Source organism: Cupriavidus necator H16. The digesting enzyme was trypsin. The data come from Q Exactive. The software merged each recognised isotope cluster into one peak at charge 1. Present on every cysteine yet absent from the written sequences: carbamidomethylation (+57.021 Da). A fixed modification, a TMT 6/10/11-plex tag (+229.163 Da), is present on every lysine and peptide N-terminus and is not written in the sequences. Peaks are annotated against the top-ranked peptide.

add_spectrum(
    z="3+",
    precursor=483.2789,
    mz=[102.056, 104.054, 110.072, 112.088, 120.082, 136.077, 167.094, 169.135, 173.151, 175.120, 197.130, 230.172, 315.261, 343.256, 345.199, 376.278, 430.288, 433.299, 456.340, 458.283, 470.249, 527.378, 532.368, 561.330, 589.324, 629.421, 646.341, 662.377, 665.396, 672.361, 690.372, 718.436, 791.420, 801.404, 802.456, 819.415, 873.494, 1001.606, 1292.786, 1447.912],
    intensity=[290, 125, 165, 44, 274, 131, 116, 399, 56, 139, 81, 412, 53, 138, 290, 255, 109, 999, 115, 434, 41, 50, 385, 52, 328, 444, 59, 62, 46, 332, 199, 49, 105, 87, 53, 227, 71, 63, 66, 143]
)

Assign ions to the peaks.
[(376.278, "y1"), (433.299, "y2"), (532.368, "y3"), (629.421, "y4"), (345.199, "b1"), (458.283, "b2"), (589.324, "b3"), (690.372, "b4"), (819.415, "b5"), (672.361, "b4-H2O"), (801.404, "b5-H2O"), (430.288, "a2"), (561.330, "a3"), (662.377, "a4"), (791.420, "a5"), (169.135, "internal PV-CO"), (197.130, "internal PV"), (102.056, "immonium E"), (104.054, "immonium M"), (230.172, "cleaved tag")]

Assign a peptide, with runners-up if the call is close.
  DLMTEPVGK (confident, 99%)

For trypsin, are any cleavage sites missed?
There are none.